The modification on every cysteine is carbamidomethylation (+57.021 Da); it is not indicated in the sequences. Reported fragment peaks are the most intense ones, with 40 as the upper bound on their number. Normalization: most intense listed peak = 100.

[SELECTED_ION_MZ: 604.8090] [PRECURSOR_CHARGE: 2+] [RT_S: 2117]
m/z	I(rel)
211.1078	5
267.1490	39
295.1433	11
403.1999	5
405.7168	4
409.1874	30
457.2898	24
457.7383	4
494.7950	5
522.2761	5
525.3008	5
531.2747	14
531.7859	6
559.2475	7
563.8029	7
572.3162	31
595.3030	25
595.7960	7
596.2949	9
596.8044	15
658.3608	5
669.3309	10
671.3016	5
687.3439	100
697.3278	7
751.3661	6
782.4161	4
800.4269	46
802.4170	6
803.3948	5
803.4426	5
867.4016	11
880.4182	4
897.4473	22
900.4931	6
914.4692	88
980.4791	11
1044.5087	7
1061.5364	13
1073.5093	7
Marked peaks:
457.29,y4+
572.32,y5+
687.34,y6+
800.43,y7+
914.47,y8+
457.74,y8++
1061.54,y9+
531.27,y9++
295.14,b2+
409.19,b3+
522.28,b4+
669.33,y6-H2O+
782.42,y7-H2O+
897.45,y8-NH3+
267.15,a2+
595.80,precursor-H2O++
596.29,precursor-NH3++
Interpretation: FFNIDDGRPK
How sure: 99%
Other possibilities: nothing close
Modified residues: none; Calculated mass: 1207.5986 Da; Bond coverage: 6 of 9; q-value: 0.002; Precursor neutral mass: 1207.603 Da; Cleavage: one end was not made by the enzyme; Order taken from the database: G7-K10

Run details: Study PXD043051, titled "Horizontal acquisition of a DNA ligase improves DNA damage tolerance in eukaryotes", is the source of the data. Taxonomy: Adineta vaga. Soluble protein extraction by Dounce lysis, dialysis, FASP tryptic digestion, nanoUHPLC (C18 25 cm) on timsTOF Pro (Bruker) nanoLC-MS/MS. Conditions of this sample: material: whole animal soluble protein extract. Protease for the digest: trypsin. Mass spectrometer: timsTOF Pro.